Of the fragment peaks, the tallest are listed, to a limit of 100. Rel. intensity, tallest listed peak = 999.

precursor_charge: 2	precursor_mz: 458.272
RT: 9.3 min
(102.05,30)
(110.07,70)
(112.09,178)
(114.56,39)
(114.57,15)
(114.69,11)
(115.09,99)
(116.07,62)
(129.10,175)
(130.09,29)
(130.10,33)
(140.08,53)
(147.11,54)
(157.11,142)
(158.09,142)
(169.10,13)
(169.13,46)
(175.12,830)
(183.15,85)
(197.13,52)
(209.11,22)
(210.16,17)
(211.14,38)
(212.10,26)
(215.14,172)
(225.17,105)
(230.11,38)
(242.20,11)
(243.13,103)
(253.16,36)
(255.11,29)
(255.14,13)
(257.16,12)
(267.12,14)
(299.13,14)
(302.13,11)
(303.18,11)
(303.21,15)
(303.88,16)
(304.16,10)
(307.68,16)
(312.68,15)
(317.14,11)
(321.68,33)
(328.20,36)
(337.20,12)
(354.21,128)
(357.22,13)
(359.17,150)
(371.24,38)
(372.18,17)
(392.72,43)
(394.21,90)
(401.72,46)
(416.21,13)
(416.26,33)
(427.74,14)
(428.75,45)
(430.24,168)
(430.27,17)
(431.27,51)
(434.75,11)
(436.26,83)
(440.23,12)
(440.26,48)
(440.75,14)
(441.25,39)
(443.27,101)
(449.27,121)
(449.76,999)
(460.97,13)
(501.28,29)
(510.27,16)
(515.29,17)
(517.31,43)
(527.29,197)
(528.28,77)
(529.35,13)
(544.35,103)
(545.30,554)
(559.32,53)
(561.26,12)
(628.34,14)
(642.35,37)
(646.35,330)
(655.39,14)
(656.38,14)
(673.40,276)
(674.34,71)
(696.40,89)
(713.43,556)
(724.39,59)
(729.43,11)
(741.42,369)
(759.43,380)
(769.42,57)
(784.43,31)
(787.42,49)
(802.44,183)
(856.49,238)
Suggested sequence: RLSTSPVR
Certainty: 0.99
Other possibilities: nothing close
Elemental formula: C38H70N14O12
Monoisotopic mass: 914.5298 Da
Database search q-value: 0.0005
Protein: Band 4.1-like protein 3 (EPB41L3, Q9Y2J2)
Location: 758-765
Organism: Homo sapiens
Observed mass: 914.529 Da
Fragment ions: 112.09 = immonium R-17, 157.11 = y1-18, 158.09 = y1-17, 169.13 = internal PV-28, 175.12 = y1, 197.13 = internal PV, 242.20 = a2, 253.16 = b2-17, 257.16 = y2-17, 312.68 = b6-18^2, 321.68 = b6^2, 354.21 = y3-17, 357.22 = b3, 371.24 = y3, 440.26 = b4-18, 441.25 = b4-17, 449.27 = p-18^2, 449.76 = p-17^2, 517.31 = a5, 527.29 = b5-18, 528.28 = b5-17, 545.30 = b5, 559.32 = y5, 628.34 = y6-18, 642.35 = b6, 646.35 = y6, 713.43 = a7, 724.39 = b7-17, 741.42 = b7, 759.43 = y7

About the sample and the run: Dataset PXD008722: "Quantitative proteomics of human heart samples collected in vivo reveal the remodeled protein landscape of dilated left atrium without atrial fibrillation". Sample organism: Homo sapiens. Conditions of this sample: material: right atrium biopsy; clinical group: mitral valve regurgitation; fraction: 3. The peptides come from proteins digested with trypsin. Spectra from Q Exactive, fragmentation method HCD.